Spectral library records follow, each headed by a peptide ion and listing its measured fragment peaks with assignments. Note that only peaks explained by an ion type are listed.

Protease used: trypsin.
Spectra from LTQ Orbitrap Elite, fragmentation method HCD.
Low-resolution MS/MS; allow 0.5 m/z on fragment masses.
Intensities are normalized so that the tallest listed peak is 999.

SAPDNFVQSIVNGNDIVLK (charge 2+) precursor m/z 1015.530
260.22/370 [y2] | 359.24/420 [y3]
472.38/341 [y4] | 569.31/264 [y5-H2O]
614.40/593 [b6-H2O] | 632.24/245 [b6]
701.52/435 [y6] | 713.36/302 [b7-H2O]
758.37/415 [y7] | 872.52/786 [y8]
873.47/265 [y8 isotope] | 936.68/253 [y17^2]
971.69/734 [y9] | 972.56/328 [y9 isotope]
1006.70/263 [parent-H2O^2] | 1084.68/325 [y10]
1171.77/755 [y11] | 1172.86/413 [y11 isotope]
1281.75/281 [y12-H2O] | 1299.83/999 [y12]
1300.77/375 [y12 isotope] | 1398.89/673 [y13]
1399.84/337 [y13 isotope]
Confidence in the match: 0.99

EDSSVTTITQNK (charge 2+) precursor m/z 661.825
129.05/94 [y1-H2O] | 217.10/88 [a2]
227.08/177 [b2-H2O] | 244.13/66 [y2-NH3]
245.06/189 [b2] | 261.13/250 [y2]
314.12/116 [b3-H2O] | 332.15/81 [b3]
371.20/122 [y3-H2O] | 389.27/138 [y3]
401.12/249 [b4-H2O] | 472.21/132 [y4-H2O]
490.31/580 [y4] | 491.27/119 [y4 isotope]
500.30/119 [b5-H2O] | 601.28/69 [b6-H2O]
603.42/245 [y5] | 704.45/354 [y6]
705.42/129 [y6 isotope] | 805.48/999 [y7]
806.44/393 [y7 isotope] | 904.54/201 [y8]
905.55/71 [y8 isotope] | 991.60/117 [y9]
992.61/68 [y9 isotope] | 1078.58/151 [y10]
1079.58/92 [y10 isotope]
Confidence in the match: 0.99

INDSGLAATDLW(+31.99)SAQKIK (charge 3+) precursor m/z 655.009
211.14/117 [b2-NH3] | 228.10/238 [b2]
242.16/98 [y2-H2O] | 260.17/108 [y2]
343.18/133 [b3] | 602.46/95 [y10-H2O^2]
611.50/196 [y10^2] | 647.04/256 [y11^2]
674.52/103 [y6] | 682.35/398 [y12^2]
739.17/197 [y13^2] | 767.64/567 [y14^2]
811.19/508 [y15^2] | 868.73/950 [y16^2]
892.54/116 [y7] | 916.70/185 [y17-H2O^2]
925.75/999 [y17^2] | 1005.63/109 [y8]
1120.70/163 [y9] | 1221.75/226 [y10]
1222.72/151 [y10 isotope] | 1292.74/215 [y11]
1293.76/123 [y11 isotope] | 1363.78/200 [y12]
1364.80/126 [y12 isotope]
Confidence in the match: 0.90

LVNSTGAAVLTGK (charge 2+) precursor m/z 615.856
147.20/85 [y1] | 185.16/956 [a2]
204.12/93 [y2] | 213.20/536 [b2]
305.19/162 [y3] | 327.22/195 [b3]
400.26/120 [y4-H2O or y9-H2O^2] | 418.30/243 [y4]
517.33/80 [y5] | 588.49/143 [y6]
659.40/89 [y7] | 716.47/532 [y8]
717.44/157 [y8 isotope] | 817.50/285 [y9]
818.56/105 [y9 isotope] | 904.58/331 [y10]
1000.59/103 [y11-H2O] | 1018.60/999 [y11]
1019.59/364 [y11 isotope]
Confidence in the match: 0.99

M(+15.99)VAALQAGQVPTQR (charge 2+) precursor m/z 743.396
175.12/113 [y1] | 219.12/433 [a2]
247.11/426 [b2] | 303.13/73 [y2]
318.18/616 [b3] | 361.09/73 [a4]
389.23/350 [b4] | 474.21/120 [a5]
484.30/182 [b5-H2O or y4-NH3] | 501.28/999 [y4]
600.39/192 [y5] | 701.51/80 [b7]
785.48/549 [y7] | 786.38/123 [y7 isotope]
856.52/488 [y8] | 857.48/193 [y8 isotope]
967.56/134 [b10-H2O or y9-NH3] | 984.56/576 [y9]
1097.66/392 [y10] | 1098.60/130 [y10 isotope]
1168.68/449 [y11] | 1169.66/209 [y11 isotope]
1239.78/363 [y12] | 1240.73/172 [y12 isotope]
Confidence in the match: 0.99